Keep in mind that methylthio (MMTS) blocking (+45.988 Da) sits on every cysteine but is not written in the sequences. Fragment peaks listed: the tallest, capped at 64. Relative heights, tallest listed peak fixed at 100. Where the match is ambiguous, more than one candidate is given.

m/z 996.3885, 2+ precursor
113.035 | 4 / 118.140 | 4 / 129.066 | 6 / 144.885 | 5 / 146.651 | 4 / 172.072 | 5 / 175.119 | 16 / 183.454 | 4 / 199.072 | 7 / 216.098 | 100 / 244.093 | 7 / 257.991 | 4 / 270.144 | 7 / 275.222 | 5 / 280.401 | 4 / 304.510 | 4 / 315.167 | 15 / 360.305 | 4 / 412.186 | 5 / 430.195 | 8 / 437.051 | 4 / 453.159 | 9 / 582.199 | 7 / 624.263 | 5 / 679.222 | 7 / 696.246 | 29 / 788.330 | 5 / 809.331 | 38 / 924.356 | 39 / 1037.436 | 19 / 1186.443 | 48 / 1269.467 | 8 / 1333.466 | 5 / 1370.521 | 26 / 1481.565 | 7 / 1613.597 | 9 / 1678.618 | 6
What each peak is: 175.119 y1; 199.072 b2-17; 216.098 b2; 244.093 DQ internal; 315.167 b3; 412.186 b4-18; 430.195 b4; 453.159 y3; 582.199 y4; 679.222 y5-17; 696.246 y5; 788.330 b7-18; 809.331 y6; 924.356 y7; 1037.436 y8; 1186.443 y9; 1333.466 y10; 1370.521 y11-64
Top hit: TNVDQTM[Oxidation]CLDINECER, almost certain, 99%
Modified residues: oxidation on M7 | Theoretical neutral mass: 1990.7563 Da | Error: +3.1 ppm | Explained intensity: 79% | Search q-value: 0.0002 | Protein match: Fibrillin-1 (Fbn1, Q61554) | Protein positions: 1884-1899 | Protein's organism: Mus musculus | Residues the ladder does not order: T1-N2, Q5-T6, C14-E15

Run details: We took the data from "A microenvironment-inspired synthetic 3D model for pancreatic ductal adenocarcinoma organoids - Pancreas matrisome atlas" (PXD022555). The sample was prepared from Mus musculus. Sample details: strain: C57BL/6; material: pancreas; health: normal; extract: extracellular matrix proteins. The digest was prepared with trypsin. Note that the instrument was Q Exactive HF-X.